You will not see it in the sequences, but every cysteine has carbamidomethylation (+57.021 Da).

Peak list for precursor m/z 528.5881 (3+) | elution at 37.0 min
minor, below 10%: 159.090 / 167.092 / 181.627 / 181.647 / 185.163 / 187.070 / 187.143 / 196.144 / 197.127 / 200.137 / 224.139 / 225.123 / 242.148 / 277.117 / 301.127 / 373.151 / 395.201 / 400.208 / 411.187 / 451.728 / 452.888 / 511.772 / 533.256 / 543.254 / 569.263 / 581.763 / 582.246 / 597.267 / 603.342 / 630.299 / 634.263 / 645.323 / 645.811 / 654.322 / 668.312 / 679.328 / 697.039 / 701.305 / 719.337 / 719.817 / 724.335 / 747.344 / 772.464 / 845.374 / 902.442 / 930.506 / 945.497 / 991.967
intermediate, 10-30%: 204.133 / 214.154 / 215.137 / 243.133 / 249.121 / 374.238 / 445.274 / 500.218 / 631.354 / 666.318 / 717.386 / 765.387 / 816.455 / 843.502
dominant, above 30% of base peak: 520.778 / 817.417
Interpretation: FEEIYHVGVDYGR [98%]
PTMs: none; Molecular formula: C73H102N18O22; Calculated mass: 1582.7416 Da; Precursor error: +0.5 ppm; Matched intensity: 16%; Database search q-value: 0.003; Protein match: Lysophospholipase NTE1 (NTE1, Q04958); Location: 1629-1641
Assignments: 395.201: y3+; 666.318: y6+; 765.387: y7+; 902.442: y8+; 451.728: y8++; 533.256: y9++; 654.322: y11++; 277.117: b2+; 645.323: y11-H2O++; 645.811: y11-NH3++; 249.121: a2+

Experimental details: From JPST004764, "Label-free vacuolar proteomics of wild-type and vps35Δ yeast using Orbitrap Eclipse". Species of origin: Saccharomyces cerevisiae. Protein cleavage by trypsin. Instrument used: Orbitrap Eclipse. Fragmentation used: HCD.